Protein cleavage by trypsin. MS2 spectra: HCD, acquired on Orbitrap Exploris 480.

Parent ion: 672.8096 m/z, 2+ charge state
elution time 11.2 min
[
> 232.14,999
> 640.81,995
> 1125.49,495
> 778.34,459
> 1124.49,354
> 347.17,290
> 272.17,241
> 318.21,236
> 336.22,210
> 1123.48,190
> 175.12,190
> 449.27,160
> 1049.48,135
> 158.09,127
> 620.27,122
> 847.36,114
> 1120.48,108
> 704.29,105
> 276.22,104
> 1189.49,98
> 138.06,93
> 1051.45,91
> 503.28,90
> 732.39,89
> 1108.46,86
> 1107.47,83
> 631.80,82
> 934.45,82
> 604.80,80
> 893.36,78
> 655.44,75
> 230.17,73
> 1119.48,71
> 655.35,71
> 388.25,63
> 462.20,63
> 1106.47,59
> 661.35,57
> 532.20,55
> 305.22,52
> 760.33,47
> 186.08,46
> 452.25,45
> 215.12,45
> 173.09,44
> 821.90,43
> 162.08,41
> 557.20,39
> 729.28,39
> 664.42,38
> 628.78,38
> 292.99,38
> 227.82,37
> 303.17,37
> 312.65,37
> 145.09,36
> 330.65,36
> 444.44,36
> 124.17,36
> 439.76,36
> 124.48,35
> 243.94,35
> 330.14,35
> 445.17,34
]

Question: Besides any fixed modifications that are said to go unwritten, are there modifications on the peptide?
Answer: Yes, a TMTpro tag on the N-terminus and oxidation on M1.

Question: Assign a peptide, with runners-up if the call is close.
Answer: (+304.21)-M(+15.99)DGTASDDGR
Assignment confidence: almost certain

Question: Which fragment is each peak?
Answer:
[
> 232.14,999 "y2"
> 640.81,995 "precursor-CH4SO(2+)"
> 1125.49,495 "none"
> 778.34,459 "y8"
> 1124.49,354 "none"
> 347.17,290 "y3"
> 272.17,241 "none"
> 318.21,236 "none"
> 336.22,210 "none"
> 1123.48,190 "none"
> 175.12,190 "y1"
> 449.27,160 "none"
> 1049.48,135 "b8-CH4SO"
> 158.09,127 "y1-NH3"
> 620.27,122 "y6"
> 847.36,114 "none"
> 1120.48,108 "none"
> 704.29,105 "y7-NH3"
> 276.22,104 "none"
> 1189.49,98 "none"
> 138.06,93 "none"
> 1051.45,91 "none"
> 503.28,90 "b2-CH4SO"
> 732.39,89 "b5-CH4SO"
> 1108.46,86 "none"
> 1107.47,83 "none"
> 631.80,82 "none"
> 934.45,82 "b7-CH4SO"
> 604.80,80 "none"
> 893.36,78 "y9"
> 655.44,75 "none"
> 230.17,73 "none"
> 1119.48,71 "none"
> 655.35,71 "none"
> 388.25,63 "none"
> 462.20,63 "y4"
> 1106.47,59 "none"
> 661.35,57 "b4-CH4SO"
> 532.20,55 "y5-NH3"
> 305.22,52 "whole tag"
> 760.33,47 "y8-H2O"
> 186.08,46 "none"
> 452.25,45 "b1"
> 215.12,45 "y2-NH3"
> 173.09,44 "none"
> 821.90,43 "none"
> 162.08,41 "none"
> 557.20,39 "none"
> 729.28,39 "none"
> 664.42,38 "none"
> 628.78,38 "none"
> 292.99,38 "none"
> 227.82,37 "none"
> 303.17,37 "none"
> 312.65,37 "none"
> 145.09,36 "none"
> 330.65,36 "none"
> 444.44,36 "none"
> 124.17,36 "none"
> 439.76,36 "none"
> 124.48,35 "none"
> 243.94,35 "none"
> 330.14,35 "y3-NH3"
> 445.17,34 "y4-NH3"
]

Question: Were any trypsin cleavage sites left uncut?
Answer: No.

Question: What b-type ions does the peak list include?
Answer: b1.